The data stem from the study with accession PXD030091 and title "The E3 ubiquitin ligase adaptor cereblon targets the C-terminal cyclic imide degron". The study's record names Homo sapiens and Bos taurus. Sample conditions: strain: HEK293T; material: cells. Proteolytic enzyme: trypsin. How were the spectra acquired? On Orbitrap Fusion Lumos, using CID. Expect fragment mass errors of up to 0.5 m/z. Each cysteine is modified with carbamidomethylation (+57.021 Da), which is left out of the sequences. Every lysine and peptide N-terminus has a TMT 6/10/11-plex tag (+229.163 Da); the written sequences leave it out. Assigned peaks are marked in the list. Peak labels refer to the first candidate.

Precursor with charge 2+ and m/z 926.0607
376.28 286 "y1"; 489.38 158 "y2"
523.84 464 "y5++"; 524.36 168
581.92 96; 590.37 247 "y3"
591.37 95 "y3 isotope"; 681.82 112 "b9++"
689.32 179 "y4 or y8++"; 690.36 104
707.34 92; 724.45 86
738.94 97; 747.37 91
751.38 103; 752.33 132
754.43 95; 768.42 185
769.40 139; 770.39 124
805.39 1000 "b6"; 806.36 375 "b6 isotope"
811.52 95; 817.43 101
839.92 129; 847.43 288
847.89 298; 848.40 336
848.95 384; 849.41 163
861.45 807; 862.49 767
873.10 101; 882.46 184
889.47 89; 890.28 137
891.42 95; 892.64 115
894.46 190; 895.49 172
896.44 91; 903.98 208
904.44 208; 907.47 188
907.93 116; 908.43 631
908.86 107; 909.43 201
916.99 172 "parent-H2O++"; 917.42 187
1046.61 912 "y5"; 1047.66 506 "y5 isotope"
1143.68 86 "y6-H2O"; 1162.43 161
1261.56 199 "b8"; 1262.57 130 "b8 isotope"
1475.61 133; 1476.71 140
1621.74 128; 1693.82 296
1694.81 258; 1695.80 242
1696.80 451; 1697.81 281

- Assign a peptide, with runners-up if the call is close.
  SGTQSDKVTLK
Estimated confidence: almost certain

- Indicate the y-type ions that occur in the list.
  y1, y2, y3 and y5.